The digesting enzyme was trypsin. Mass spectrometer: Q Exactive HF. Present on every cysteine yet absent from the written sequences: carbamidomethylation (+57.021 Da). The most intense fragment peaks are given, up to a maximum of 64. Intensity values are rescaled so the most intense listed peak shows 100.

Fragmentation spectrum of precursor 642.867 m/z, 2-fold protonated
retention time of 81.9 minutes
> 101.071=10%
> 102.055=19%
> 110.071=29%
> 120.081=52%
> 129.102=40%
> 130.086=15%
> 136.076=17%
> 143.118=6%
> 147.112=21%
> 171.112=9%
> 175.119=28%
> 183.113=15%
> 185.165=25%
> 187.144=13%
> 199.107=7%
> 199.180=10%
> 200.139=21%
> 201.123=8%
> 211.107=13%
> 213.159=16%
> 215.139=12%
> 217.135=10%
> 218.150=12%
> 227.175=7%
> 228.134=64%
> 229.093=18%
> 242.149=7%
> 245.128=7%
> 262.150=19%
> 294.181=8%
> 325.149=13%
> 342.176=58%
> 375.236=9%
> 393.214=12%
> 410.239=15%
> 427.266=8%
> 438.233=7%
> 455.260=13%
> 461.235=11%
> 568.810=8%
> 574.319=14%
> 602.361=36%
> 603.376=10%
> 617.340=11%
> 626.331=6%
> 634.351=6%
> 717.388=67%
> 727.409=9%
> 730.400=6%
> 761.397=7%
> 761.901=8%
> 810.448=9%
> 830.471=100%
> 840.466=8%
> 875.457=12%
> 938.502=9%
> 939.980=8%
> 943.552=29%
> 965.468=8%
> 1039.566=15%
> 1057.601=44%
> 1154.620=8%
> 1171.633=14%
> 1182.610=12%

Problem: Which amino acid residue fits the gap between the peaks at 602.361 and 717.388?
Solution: Difference 115.027, in line with aspartate (D) (residue mass 115.027).

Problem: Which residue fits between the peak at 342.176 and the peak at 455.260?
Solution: The residue mass of leucine or isoleucine (L/I) is 113.084, which matches the gap of 113.084.

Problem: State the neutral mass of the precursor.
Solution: (m/z − 1.00728) × 2 = 1283.719 Da.

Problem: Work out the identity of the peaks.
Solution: y1 at 175.119, int(LS-H2O) at 183.113, int(LL-CO) at 199.180, a2 at 200.139, int(LS) at 201.123, b2-NH3 at 211.107, int(LL) at 227.175, b2 at 228.134, int(NN) at 229.093, y2 at 262.150, b3-NH3 at 325.149, b3 at 342.176, y3 at 375.236, a4 at 427.266, b4-NH3 at 438.233, b4 at 455.260, y5 at 602.361, parent-NH3++ at 634.351, y6 at 717.388, y7 at 830.471, y8 at 943.552, y9 at 1057.601, y10-NH3 at 1154.620, y10 at 1171.633

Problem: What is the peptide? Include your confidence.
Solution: INNLLDNLLSR (prob. 99%)

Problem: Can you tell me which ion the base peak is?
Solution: For m/z 830.471, the assignment is y7: the last 7 residues (LDNLLSR), charge 1+.

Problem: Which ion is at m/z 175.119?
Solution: What appears at m/z 175.119 is y1, namely the last residue (R), charge 1+.